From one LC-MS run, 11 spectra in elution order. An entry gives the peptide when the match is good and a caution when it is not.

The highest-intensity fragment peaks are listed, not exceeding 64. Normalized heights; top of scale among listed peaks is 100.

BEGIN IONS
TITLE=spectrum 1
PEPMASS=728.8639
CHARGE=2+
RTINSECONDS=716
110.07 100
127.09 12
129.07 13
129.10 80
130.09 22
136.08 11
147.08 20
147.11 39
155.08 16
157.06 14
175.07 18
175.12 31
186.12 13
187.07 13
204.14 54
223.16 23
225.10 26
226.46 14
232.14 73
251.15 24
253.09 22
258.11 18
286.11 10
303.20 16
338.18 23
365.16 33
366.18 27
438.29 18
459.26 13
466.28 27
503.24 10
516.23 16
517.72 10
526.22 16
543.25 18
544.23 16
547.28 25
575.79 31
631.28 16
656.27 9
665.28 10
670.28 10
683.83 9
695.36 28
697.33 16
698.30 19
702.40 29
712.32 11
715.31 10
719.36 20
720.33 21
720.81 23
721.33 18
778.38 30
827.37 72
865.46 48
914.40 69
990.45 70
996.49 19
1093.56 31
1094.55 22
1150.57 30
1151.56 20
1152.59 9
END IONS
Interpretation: KSHIPDGPGYQEK via the M+1 peak
Assignment confidence: 40%
Also possible: another sequence or form, 60%
Fragment matches:
y1	147.11
y7	778.38
y9	990.45
b4	466.28
y1-18	129.10
y1-17	130.09
a4	438.29
prec-18(2+)	719.36
immonium H	110.07
immonium Y	136.08

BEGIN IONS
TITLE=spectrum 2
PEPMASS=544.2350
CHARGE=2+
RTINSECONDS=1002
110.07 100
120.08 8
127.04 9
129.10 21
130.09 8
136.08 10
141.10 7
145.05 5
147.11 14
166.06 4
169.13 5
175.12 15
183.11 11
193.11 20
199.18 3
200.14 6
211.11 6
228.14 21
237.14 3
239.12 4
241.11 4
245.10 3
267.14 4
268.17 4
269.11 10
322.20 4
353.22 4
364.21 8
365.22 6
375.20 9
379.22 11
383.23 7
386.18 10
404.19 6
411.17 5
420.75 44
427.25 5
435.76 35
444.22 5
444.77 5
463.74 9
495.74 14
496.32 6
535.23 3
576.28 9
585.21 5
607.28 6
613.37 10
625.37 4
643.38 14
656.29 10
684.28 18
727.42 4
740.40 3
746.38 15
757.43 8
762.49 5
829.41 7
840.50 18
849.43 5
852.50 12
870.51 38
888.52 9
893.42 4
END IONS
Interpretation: HMDGSGVHTF
Assignment confidence: 30%
Also possible: another sequence or form, 70%
Fragment matches:
y2	267.14
y3	404.19
b2	269.11
b6	585.21
b7	684.28
b8(2+)	411.17
y3-18	386.18
a2	241.11
a7	656.29
prec-18(2+)	535.23
immonium H	110.07
immonium F	120.08

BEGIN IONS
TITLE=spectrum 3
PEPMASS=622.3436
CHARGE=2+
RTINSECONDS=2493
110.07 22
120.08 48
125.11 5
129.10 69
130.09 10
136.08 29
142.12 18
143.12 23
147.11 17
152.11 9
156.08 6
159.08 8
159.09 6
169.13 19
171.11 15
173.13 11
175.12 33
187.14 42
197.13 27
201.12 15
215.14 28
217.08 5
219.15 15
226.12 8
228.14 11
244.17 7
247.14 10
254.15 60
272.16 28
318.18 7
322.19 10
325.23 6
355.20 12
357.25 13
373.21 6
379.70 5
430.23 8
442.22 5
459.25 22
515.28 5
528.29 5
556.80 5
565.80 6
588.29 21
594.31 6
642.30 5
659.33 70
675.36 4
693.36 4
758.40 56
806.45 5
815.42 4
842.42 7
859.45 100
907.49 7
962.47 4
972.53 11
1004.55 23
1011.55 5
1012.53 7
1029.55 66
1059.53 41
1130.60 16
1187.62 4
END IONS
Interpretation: LTGLTVAEHFR
Assignment confidence: 99%
Also possible: none in contention
Fragment matches:
y1	175.12
y2	322.19
y3	459.25
y4	588.29
y5	659.33
y6	758.40
y6(2+)	379.70
y7	859.45
y7(2+)	430.23
y8	972.53
y9	1029.55
y9(2+)	515.28
y10	1130.60
y10(2+)	565.80
b2	215.14
b3	272.16
y3-17	442.22
y5-17	642.30
y7-17	842.42
y9-18	1011.55
y9-17	1012.53
y10-18(2+)	556.80
b2-18	197.13
b3-18	254.15
a2	187.14
a3	244.17
internal GL-28	143.12
internal TG	159.08
internal GL	171.11
internal TV-28	173.13
internal TV	201.12
internal TGLT	373.21
immonium H	110.07
immonium F	120.08

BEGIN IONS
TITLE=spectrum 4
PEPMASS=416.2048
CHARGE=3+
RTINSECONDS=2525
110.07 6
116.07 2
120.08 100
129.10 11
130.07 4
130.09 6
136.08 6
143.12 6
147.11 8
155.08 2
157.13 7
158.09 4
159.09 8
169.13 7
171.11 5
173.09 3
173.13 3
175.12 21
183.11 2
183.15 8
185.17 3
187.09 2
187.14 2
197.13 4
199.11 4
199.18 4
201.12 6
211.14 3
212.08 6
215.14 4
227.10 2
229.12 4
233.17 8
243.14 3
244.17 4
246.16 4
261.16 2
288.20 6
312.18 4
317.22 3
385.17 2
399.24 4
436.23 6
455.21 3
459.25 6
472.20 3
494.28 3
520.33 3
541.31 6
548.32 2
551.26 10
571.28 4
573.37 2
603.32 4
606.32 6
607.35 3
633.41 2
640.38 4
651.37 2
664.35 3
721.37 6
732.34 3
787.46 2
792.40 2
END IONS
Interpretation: PVEEWFFHR
Assignment confidence: 99%
Also possible: none in contention
Fragment matches:
y1	175.12
y2	312.18
y3	459.25
y4	606.32
y5	792.40
b2	197.13
b4	455.21
y1-17	158.09
a2	169.13
internal VE-28	201.12
internal VE	229.12
immonium H	110.07
immonium F	120.08
immonium W	159.09

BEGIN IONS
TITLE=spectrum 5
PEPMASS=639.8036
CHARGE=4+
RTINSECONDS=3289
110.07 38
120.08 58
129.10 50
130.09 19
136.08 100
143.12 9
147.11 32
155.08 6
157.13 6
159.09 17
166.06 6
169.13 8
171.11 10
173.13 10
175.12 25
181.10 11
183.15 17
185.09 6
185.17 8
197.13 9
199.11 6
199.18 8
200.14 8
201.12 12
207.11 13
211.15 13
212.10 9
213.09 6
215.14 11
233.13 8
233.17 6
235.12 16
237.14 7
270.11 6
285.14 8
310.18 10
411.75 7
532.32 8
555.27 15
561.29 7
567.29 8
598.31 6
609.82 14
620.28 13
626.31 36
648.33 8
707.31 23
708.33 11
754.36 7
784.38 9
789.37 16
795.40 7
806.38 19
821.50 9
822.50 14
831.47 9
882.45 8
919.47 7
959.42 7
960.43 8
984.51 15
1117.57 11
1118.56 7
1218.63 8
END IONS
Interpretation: HFGVNAYM[+15.9949]ISSDPHSIMTE[+14.0157]VYK
Assignment confidence: 80%
Also possible: another sequence or form, 20%
Fragment matches:
y1	147.11
y2	310.18
y6	784.38
y8	984.51
y9(2+)	561.29
y10	1218.63
y10(2+)	609.82
y13(2+)	754.36
b2	285.14
b5	555.27
b6	626.31
b7	789.37
y1-18	129.10
y1-17	130.09
a6	598.31
internal IS-28	173.13
internal DP-28	185.09
internal IS	201.12
internal DP	213.09
internal PH	235.12
immonium H	110.07
immonium F	120.08
immonium Y	136.08

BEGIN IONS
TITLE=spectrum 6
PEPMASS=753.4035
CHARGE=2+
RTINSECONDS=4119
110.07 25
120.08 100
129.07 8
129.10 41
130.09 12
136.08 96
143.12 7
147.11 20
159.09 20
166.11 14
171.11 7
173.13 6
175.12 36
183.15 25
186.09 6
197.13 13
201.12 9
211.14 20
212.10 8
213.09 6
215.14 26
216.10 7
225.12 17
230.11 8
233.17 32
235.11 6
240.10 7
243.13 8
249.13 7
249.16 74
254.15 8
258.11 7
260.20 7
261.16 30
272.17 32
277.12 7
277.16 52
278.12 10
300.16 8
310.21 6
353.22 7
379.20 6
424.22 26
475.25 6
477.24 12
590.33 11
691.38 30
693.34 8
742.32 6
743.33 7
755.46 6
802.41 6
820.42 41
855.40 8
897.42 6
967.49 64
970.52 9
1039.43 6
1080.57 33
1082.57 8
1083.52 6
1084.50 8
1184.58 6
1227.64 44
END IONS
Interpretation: YIFLFETITNSR via the M+2 peak
Assignment confidence: 90%
Also possible: none in contention
Fragment matches:
y1	175.12
y4	477.24
y5	590.33
y6	691.38
y7	820.42
y8	967.49
y9	1080.57
y10	1227.64
b2	277.16
b3	424.22
y7-18	802.41
y8-18(2+)	475.25
a2	249.16
internal TI-18	197.13
internal TI	215.14
internal TN	216.10
internal IF-28	233.17
internal FE-28	249.13
internal IF	261.16
internal FE	277.12
immonium F	120.08
immonium Y	136.08

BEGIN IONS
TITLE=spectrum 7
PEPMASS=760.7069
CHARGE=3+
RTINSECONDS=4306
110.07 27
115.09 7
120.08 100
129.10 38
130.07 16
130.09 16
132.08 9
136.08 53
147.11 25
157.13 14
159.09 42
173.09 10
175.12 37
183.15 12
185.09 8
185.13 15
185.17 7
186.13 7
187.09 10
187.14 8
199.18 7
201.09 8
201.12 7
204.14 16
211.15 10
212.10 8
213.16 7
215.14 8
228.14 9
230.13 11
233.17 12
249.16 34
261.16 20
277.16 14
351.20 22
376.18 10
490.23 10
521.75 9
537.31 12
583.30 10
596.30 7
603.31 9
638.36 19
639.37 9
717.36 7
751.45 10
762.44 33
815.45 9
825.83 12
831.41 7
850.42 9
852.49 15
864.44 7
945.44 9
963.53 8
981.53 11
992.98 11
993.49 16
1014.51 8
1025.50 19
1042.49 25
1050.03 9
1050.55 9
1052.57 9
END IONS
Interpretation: YIASIANMLNFPNNNLNN[+0.9840]GGK
Assignment confidence: 98%
Also possible: none in contention
Fragment matches:
y1	147.11
y2	204.14
y3	261.16
y4	376.18
y5	490.23
y6	603.31
y7	717.36
y8	831.41
y9	945.44
y10	1042.49
y10(2+)	521.75
b2	277.16
b8	864.44
y1-18	129.10
y1-17	130.09
y2-18	186.13
y19-18(2+)	993.49
y20-18(2+)	1050.03
a2	249.16
immonium F	120.08
immonium Y	136.08

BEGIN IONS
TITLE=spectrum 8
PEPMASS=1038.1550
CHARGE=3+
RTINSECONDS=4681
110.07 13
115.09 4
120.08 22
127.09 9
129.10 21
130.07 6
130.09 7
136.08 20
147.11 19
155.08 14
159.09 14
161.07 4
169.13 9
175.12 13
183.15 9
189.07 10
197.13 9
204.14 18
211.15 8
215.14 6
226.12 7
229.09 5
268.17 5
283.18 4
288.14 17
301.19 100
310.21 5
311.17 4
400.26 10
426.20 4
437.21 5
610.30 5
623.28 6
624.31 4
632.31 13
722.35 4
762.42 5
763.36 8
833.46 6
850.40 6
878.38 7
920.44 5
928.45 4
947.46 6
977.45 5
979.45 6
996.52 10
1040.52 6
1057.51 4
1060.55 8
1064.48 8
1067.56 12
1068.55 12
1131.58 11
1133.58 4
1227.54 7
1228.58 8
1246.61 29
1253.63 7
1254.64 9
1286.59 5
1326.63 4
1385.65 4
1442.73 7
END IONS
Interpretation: GMVLPFEPHSITFDDVVYSVDMPQEMK via the M+1 peak
Assignment confidence: 90%
Also possible: none in contention
Fragment matches:
y1	147.11
y5	632.31
y6	763.36
y7	878.38
y8	977.45
y9	1064.48
y10	1227.54
y11	1326.63
b2	189.07
b3	288.14
y1-18	129.10
y1-17	130.09
a2	161.07
internal VLP	310.21
immonium H	110.07
immonium F	120.08
immonium Y	136.08

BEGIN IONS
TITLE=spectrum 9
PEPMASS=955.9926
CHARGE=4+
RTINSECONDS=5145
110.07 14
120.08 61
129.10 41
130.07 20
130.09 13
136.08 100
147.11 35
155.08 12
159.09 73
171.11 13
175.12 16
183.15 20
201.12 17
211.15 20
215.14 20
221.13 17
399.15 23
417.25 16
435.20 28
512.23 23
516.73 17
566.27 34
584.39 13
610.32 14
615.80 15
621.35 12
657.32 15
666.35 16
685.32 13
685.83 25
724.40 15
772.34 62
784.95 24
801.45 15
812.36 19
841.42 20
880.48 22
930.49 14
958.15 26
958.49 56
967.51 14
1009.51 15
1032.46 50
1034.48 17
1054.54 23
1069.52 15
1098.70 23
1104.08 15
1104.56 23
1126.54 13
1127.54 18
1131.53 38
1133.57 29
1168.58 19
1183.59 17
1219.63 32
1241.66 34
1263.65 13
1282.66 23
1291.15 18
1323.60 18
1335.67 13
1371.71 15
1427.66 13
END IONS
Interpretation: RPASNMDPYVVTGLLAETTILWEPTLEAEALAAQK, carrying a sodium ion in place of a proton (+21.982 Da) at an undetermined site
Assignment confidence: 40%
Also possible: another sequence or form, 60%
Fragment matches:
y1	147.11
y4	417.25
y8	801.45
y9	930.49
y12(2+)	621.35
y20(2+)	1104.08
b6	657.32
b7	772.34
b8(2+)	435.20
b9	1032.46
b9(2+)	516.73
b10	1131.53
b10(2+)	566.27
b11(2+)	615.80
y1-18	129.10
y1-17	130.09
b13-18(2+)	685.83
immonium Y	136.08
immonium W	159.09

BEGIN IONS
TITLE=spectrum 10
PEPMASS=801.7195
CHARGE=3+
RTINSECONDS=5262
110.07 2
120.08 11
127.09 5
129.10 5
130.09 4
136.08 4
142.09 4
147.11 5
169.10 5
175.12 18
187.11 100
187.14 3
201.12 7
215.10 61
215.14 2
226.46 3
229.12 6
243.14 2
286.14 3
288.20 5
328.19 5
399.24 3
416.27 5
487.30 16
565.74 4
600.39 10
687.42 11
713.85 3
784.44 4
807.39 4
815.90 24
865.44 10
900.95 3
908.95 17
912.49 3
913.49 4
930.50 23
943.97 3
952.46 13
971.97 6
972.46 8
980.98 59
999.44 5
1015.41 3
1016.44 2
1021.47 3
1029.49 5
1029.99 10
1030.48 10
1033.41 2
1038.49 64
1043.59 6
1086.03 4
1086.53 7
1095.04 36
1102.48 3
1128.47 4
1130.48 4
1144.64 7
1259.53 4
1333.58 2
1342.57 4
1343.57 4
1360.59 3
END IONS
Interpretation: DVLDGSSVGFMETLENSLAQLR with a sodium ion in place of a proton (+21.982 Da) (unlocalised)
Assignment confidence: 90%
Also possible: none in contention
Fragment matches:
y1	175.12
y2	288.20
y3	416.27
y4	487.30
y5	600.39
y6	687.42
y8	930.50
y9	1043.59
y10	1144.64
y12(2+)	713.85
y14(2+)	815.90
y15(2+)	865.44
y16(2+)	908.95
y17(2+)	952.46
y18(2+)	980.98
y19(2+)	1038.49
y20(2+)	1095.04
b2	215.10
b3	328.19
b12	1259.53
b13	1360.59
y3-17	399.24
y7-17	784.44
y8-18	912.49
y8-17	913.49
y14-17(2+)	807.39
y18-18(2+)	971.97
y18-17(2+)	972.46
y19-18(2+)	1029.49
y19-17(2+)	1029.99
y20-18(2+)	1086.03
y20-17(2+)	1086.53
b13-18	1342.57
a2	187.11
internal TL-28	187.14
internal SL	201.12
internal TL	215.14
internal LD	229.12
internal LE	243.14
internal LDG	286.14
immonium F	120.08
b13-18 M+1	1343.57

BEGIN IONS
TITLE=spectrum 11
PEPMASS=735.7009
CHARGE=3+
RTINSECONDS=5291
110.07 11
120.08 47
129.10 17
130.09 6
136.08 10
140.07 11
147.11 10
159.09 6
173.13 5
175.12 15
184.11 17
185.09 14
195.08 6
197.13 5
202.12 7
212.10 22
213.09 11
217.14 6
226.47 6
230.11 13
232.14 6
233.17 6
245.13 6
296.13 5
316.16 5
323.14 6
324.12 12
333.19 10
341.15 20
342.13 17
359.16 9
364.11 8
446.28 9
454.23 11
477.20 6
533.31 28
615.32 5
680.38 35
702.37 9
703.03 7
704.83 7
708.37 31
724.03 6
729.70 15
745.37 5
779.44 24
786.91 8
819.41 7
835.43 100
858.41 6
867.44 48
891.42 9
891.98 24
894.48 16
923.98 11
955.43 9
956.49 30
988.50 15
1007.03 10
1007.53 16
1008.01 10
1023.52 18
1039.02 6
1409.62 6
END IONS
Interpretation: QTELPFLM[+15.9949]AIEDVFSITGR plus a sodium ion in place of a proton (+21.982 Da), site not determined
Assignment confidence: 90%
Also possible: none in contention
Fragment matches:
y1	175.12
y2	232.14
y3	333.19
y4	446.28
y5	533.31
y6	680.38
y7	779.44
y8	894.48
y11(2+)	615.32
y13(2+)	745.37
y15(2+)	867.44
y16(2+)	923.98
y17(2+)	988.50
y18(2+)	1039.02
b2	230.11
b3	359.16
y3-17	316.16
y15-64(2+)	835.43
y16-64(2+)	891.98
y18-64(2+)	1007.03
b2-18	212.10
b2-17	213.09
b3-18	341.15
b3-17	342.13
b4-18	454.23
b12-17	1409.62
a2	202.12
prec-18(3+)	729.70
internal PF-28	217.14
internal PF	245.13
immonium F	120.08
y18-64(2+) M+1	1007.53

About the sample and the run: Digestion enzyme: trypsin. Peptides were fragmented with HCD.